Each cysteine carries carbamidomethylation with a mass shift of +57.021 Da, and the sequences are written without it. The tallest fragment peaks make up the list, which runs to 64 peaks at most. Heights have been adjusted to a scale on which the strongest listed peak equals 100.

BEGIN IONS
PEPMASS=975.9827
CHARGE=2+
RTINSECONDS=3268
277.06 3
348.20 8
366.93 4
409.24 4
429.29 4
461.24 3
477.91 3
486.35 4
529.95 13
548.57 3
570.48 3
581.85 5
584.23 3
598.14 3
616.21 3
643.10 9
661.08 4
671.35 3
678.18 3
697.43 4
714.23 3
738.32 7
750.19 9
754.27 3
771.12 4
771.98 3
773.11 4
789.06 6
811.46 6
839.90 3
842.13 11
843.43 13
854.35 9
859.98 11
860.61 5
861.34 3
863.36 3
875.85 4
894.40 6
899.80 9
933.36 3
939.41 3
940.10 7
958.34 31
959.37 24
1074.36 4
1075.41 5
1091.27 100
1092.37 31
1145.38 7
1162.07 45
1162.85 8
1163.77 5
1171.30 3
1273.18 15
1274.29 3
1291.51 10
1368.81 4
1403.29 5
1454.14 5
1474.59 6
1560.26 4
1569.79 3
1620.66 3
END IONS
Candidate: TVFEALQAPACHENMVK(+6) (99%)
Modified residues: a heavy SILAC label on K17
Matched intensity: 55%
Cleavages seen: 6 of 16
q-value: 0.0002
Source protein: AP-2 complex subunit alpha-1 (Ap2a1, P17426)
Residues: 482-498
Observed mass: 1949.951 Da
Peak annotations: y9 1091.27, y10 1162.07, y9 iso1 1092.37, y11-17 1273.18, b8-17 843.43, b5-18 529.95, b8-18 842.13, b8 859.98, b6-18 643.10, b16^2 899.80, y10-17 1145.38, y13 1474.59, b7 789.06, y15^2 875.85, y9-17 1074.36, b7-18 771.12, b6 661.08, y11-17 iso1 1274.29, b9-18 939.41, b11-17 1171.30

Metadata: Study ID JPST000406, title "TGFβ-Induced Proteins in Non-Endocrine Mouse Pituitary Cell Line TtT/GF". The sample was sourced from Mus musculus. Conditions of this sample: strain: TtT/GF; material: cultured cells; silac mix: vehicle (light) and SB431542 TGFβ receptor I inhibitor (heavy); fraction: fraction 8. Proteolysis was carried out with trypsin. The peptides were measured on LTQ Orbitrap. Fragment tolerance: 0.5 m/z.